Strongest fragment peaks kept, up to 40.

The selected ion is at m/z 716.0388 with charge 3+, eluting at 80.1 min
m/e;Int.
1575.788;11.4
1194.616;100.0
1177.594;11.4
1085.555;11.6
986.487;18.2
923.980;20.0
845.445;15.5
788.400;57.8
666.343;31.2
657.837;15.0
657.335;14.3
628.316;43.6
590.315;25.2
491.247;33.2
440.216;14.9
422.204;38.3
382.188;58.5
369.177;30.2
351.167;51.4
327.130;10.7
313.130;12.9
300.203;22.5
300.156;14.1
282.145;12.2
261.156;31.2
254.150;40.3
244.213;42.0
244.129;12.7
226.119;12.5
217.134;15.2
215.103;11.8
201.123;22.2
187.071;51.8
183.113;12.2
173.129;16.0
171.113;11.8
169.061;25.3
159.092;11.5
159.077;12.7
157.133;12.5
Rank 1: EGISAIPFHPFNFVVTENK, probability 90%
Molecular formula: C101H148N24O28
Calculated mass: 2145.0895 Da
Mass error: +2.4 ppm
Explained intensity: 64%
Cleavages seen: 8 of 18
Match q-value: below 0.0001
Protein: Isopentenyl phosphate kinase (EHI_178490, C4LUR5)
Location: 100-118
Species: Entamoeba histolytica
Measured neutral mass: 2145.095 Da
Residues whose order the peaks leave open: E1-G2, S4-I6, P7-F8, P10-V14, T16-E17, N18-K19
Peaks accounted for:
* 159.08 = a2
* 169.06 = b2-H2O
* 171.11 = internal GI
* 173.13 = internal IS-CO
* 183.11 = internal IS-H2O
* 187.07 = b2
* 201.12 = internal IS
* 244.13 = y2-NH3
* 261.16 = y2
* 282.15 = b3-H2O
* 300.16 = b3
* 369.18 = b4-H2O
* 382.19 = internal PFH
* 440.22 = b5-H2O
* 491.25 = y4
* 590.32 = y5
* 657.34 = y11-H2O^2
* 657.84 = y11-H2O^2 M+1
* 666.34 = y11^2
* 788.40 = y13^2
* 923.98 = y16^2
* 1177.59 = y10-NH3
* 1194.62 = y10
* 1575.79 = y13

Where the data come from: The sample derives from Entamoeba histolytica HM-1:IMSS. Recorded for this sample: strain: HM-1:IMSS; material: trophozoites; genotype: HA-EhRacM overexpression; treatment: DSP crosslinking; medium: BIS medium; extract: anti-HA co-immunoprecipitation eluate. The proteins were cleaved with trypsin. The peptides were measured on Orbitrap Fusion Lumos.